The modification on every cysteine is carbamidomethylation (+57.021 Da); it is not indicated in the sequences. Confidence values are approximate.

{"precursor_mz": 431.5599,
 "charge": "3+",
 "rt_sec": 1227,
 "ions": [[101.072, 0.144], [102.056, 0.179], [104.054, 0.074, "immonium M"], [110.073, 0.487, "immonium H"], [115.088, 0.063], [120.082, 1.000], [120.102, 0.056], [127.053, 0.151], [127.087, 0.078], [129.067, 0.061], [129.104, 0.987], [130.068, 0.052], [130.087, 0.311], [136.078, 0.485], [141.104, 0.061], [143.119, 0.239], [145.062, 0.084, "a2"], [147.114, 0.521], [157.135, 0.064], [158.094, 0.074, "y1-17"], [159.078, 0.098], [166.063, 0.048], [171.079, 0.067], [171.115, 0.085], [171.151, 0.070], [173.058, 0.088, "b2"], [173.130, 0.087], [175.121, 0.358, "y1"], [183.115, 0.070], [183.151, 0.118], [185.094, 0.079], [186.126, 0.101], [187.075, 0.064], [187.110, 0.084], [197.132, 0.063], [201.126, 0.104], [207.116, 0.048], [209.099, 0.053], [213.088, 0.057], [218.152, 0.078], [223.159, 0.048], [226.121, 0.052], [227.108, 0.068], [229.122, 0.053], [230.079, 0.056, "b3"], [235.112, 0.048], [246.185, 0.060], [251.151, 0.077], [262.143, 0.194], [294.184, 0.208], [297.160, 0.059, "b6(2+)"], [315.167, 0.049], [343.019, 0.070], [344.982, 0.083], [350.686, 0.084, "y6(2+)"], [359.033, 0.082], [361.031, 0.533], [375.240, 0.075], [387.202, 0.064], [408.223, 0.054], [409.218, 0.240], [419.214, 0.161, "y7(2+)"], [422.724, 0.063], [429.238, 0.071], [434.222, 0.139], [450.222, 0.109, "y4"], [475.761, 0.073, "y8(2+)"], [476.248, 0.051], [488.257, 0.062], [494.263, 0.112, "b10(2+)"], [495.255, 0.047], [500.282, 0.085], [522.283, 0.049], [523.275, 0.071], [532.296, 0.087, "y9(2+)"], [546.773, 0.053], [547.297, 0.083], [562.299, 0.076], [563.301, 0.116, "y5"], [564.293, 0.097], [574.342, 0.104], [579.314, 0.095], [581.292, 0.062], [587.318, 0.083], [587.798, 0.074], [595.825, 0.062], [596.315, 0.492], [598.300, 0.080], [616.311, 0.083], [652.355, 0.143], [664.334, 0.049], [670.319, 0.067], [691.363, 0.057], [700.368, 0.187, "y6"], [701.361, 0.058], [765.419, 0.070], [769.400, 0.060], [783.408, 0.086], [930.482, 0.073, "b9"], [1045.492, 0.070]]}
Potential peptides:
  DGGIIHHISGMR (90%)
Mods: none; Calculated monoisotopic mass: 1291.6455 Da; Share of listed intensity explained: 18%; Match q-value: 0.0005; Protein: Microtubule-actin cross-linking factor 1, isoforms 1/2/3/4/5 (MACF1, Q9UPN3); Taxon: Homo sapiens; Specificity: one end was not made by the enzyme; Order not fixed by the main ion series: D1-G2

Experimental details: The sample under study is from Homo sapiens. Experimental condition: strain: HK-2; material: cells. Protease: trypsin. Peptides were fragmented with HCD and the spectra were recorded on Q Exactive.